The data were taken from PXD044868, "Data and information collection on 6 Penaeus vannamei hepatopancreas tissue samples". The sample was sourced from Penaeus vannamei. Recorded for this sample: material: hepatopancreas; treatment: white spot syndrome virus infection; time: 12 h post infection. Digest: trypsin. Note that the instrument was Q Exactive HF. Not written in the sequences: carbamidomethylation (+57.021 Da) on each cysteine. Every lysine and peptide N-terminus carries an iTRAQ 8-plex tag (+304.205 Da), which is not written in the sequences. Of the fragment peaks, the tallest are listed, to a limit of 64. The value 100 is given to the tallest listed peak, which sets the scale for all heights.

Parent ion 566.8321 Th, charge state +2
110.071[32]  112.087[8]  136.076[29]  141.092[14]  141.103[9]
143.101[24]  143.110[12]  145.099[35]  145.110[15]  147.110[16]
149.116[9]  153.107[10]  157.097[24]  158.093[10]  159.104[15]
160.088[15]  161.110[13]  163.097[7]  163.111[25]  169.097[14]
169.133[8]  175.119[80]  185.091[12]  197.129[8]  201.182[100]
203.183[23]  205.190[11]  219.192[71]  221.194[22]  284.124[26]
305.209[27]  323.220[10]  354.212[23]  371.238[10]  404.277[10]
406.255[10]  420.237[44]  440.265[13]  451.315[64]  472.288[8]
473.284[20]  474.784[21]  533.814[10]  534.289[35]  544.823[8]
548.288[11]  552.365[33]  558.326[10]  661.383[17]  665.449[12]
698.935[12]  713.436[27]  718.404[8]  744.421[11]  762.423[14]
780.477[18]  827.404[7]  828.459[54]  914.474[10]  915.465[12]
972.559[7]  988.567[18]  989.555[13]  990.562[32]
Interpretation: DQLTPVR
Assignment confidence: very likely
Calculated mass: 1131.6555 Da
Matched intensity: 20%
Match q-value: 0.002
Protein's organism: Penaeus vannamei
Order not fixed by the main ion series: P5-V6
Annotation:
112.087 imm. R-NH3
158.093 y_1-NH3
175.119 y_1
354.212 y_3-NH3
371.238 y_3
420.237 b_1
472.288 y_4
548.288 b_2
558.326 p-NH3^2
661.383 b_3
713.436 y_6
744.421 b_4-H2O
762.423 b_4